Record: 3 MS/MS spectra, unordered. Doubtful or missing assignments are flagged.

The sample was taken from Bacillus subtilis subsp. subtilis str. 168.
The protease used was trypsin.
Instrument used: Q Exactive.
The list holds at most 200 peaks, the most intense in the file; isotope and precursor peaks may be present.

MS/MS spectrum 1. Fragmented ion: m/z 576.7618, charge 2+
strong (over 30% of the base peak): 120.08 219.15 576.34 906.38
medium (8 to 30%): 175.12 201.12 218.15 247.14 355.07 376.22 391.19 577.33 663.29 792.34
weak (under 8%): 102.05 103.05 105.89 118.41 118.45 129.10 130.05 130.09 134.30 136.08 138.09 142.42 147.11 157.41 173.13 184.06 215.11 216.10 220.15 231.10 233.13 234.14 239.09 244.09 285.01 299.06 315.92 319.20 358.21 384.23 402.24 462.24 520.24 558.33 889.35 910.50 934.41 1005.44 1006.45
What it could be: {"FVNEE(+14.02)ESER": "85%"}
Modified residues: methylation on E5 | Molecular formula: C48H73N13O20 | Precursor mass error: -0.4 ppm | Intensity explained: 52% | Protein match: Arginine--tRNA ligase (argS, P46906) | Location: 222-230 | Organism: Bacillus subtilis
Fragment assignments: imm F = 120.08, y(7) = 906.38, a(2) = 219.15, y(1) = 175.12, y(5) = 663.29, y(3) = 391.19, y(6) = 792.34, b(2) = 247.14, y(7)-NH3 = 889.35, NE internal = 244.09, imm E = 102.05, a(2) isotope = 220.15, y(4) = 520.24, NE-CO internal = 216.10

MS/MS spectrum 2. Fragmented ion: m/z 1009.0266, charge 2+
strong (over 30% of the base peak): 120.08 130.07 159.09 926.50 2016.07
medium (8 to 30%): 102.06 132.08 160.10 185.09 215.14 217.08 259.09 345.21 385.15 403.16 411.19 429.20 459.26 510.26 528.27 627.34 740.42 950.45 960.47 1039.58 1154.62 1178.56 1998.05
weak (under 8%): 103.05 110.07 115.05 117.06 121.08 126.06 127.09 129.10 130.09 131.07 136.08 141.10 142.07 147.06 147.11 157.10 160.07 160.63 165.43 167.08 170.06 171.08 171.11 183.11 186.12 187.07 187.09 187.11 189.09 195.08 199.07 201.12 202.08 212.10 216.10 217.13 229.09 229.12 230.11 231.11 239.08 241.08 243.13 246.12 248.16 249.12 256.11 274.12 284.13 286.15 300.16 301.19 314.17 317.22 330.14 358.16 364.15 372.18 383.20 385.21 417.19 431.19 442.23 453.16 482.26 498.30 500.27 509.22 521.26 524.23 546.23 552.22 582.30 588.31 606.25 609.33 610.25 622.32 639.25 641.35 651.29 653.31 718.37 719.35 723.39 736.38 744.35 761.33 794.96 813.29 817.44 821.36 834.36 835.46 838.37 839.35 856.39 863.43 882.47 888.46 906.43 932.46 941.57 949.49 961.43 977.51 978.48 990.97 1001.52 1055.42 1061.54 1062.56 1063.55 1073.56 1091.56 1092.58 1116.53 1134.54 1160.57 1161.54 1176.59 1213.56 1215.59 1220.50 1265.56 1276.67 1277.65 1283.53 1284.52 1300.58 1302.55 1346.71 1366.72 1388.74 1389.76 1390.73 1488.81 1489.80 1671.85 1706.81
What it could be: {"ELADVVLVDIPQLENPTK with an aluminium ion in place of three protons (+23.958 Da); the site is not settled": "90%"}
Protein match: Malate dehydrogenase (mdh, P49814) | Location: 28-45 | Organism: Bacillus subtilis
Fragment assignments: y(8) = 926.50, y(3) = 345.21, y(4) = 459.26, b(5) = 528.27, b(4) = 429.20, b(6) = 627.34, b(4)-H2O = 411.19, y(10) = 1178.56, y(9) = 1039.58, a(1) = 102.06, b(7) = 740.42, a(2) = 215.14, b(9)-H2O = 960.47, b(5)-H2O = 510.26, b(10)-H2O = 1073.56, y(1) = 147.11, y(1)-H2O = 129.10, b(2) = 243.13, b(6)-H2O = 609.33, y(4)-NH3 = 442.23, b(10) = 1091.56, y(12) = 1390.73, b(9) = 978.48, y(2) = 248.16, b(3) = 314.17, y(10)-H2O = 1160.57, ADVV internal = 385.21, LAD internal = 300.16, a(5) = 500.27, y(13)-H2O^2+ = 736.38, y(5) = 588.31, y(10)-NH3 = 1161.54, y(1)-NH3 = 130.09

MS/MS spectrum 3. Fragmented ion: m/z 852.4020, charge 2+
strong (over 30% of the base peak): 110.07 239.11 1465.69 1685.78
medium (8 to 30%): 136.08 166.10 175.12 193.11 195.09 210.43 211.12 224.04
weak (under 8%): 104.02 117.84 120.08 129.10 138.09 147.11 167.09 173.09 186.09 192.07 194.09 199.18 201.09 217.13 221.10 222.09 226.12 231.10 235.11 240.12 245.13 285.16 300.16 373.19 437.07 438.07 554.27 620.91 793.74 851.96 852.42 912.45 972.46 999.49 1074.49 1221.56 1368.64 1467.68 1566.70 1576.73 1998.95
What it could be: {"HTPFFSNYRPQFY": "80%"}
Fragment assignments: b(2) = 239.11, y(11) = 1465.69, imm H = 110.07, a(2) = 211.12, imm Y = 136.08, y(9) = 1221.56, y(8) = 1074.49, PF internal = 245.13, imm F = 120.08, PF-CO internal = 217.13, PQ internal = 226.12, PQF internal = 373.19, b(2)-H2O = 221.10, y(4) = 554.27, FS internal = 235.11, b(2) isotope = 240.12, y(10) = 1368.64